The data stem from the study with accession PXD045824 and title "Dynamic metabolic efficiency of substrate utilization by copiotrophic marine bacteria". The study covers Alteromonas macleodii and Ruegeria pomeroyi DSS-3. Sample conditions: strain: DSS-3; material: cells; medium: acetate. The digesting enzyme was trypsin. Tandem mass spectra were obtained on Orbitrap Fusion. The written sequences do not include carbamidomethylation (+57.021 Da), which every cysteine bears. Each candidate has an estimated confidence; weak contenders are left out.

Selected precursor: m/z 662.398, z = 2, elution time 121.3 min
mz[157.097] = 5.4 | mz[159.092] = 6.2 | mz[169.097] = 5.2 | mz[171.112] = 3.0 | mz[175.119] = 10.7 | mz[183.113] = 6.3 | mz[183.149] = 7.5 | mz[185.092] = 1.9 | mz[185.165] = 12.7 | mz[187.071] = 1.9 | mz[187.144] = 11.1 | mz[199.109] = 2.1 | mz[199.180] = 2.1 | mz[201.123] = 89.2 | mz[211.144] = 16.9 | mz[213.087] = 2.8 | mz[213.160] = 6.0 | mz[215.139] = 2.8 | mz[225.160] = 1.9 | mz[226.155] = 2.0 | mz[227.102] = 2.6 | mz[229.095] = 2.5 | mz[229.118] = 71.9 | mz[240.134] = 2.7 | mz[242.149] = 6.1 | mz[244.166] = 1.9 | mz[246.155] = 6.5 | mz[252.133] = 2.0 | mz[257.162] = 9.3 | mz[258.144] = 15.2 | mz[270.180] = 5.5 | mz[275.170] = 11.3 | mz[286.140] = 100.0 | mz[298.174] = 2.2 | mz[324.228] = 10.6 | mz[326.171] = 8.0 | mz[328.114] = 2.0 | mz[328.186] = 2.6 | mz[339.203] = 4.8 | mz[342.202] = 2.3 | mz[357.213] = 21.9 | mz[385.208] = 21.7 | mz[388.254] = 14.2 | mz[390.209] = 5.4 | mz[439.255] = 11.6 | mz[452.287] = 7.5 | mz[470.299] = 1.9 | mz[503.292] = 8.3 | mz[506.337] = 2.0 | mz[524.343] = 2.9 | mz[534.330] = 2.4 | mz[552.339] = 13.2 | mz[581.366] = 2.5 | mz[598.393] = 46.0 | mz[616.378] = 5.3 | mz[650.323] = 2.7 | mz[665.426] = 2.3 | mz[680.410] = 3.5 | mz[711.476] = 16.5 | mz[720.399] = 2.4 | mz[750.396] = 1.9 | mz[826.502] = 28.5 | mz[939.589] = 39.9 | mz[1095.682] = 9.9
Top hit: DLGVIDLPLIQK (confidence 99%)
Formula: C61H106N14O18
Explained intensity: 82%
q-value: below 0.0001
Source protein: Benzoyl-CoA oxygenase, B subunit (boxB, Q5LM63)
Residues: 283-294
Peak assignments: 157.10 [int. GV] | 171.11 [int. LG] | 183.15 [int. LP-CO] | 185.17 [int. VI-CO] | 201.12 [a(2)] | 211.14 [int. LP] | 213.16 [int. VI] | 229.12 [b(2)] | 242.15 [int. IQ] | 257.16 [y(2)-H2O] | 258.14 [a(3)] | 270.18 [int. LGV] | 275.17 [y(2)] | 286.14 [b(3)] | 324.23 [int. LPL] | 326.17 [int. DLP] | 328.19 [int. VID] | 342.20 [int. IDL] | 357.21 [a(4)] | 385.21 [b(4)] | 388.25 [y(3)] | 439.26 [int. IDLP] | 452.29 [int. PLIQ] | 470.30 [y(8)^2+] | 581.37 [y(5)-NH3] | 598.39 [y(5)] | 711.48 [y(6)] | 826.50 [y(7)] | 939.59 [y(8)] | 1095.68 [y(10)]